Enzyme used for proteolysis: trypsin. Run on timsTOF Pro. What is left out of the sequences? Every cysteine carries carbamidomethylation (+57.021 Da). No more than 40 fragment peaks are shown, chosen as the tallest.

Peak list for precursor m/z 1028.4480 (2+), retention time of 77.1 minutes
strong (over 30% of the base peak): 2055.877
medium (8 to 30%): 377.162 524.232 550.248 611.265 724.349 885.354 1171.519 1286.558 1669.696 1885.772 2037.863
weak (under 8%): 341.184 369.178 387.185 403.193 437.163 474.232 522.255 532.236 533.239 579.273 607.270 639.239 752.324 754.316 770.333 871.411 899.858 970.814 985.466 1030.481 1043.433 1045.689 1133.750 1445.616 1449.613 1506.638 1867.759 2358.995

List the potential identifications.
GISEYGYDGENFLSFDDK [99%]

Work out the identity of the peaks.
369.178 → b4-H2O
377.162 → y3
387.185 → b4
437.163 → SEYG internal
522.255 → a5
524.232 → y4
532.236 → b5-H2O
550.248 → b5
579.273 → a6
607.270 → b6
611.265 → y5
724.349 → y6
752.324 → b7-H2O
770.333 → b7
871.411 → y7
885.354 → b8
985.466 → y8
1171.519 → y10
1286.558 → y11
1445.616 → b13
1449.613 → y12
1506.638 → y13
1669.696 → y14
1867.759 → y16-H2O
1885.772 → y16
2055.877 → parent

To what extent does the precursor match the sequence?
Theoretical m/z 1028.4445; mass error +3.4 ppm.

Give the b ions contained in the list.
b4, b5, b6, b7, b8 and b13.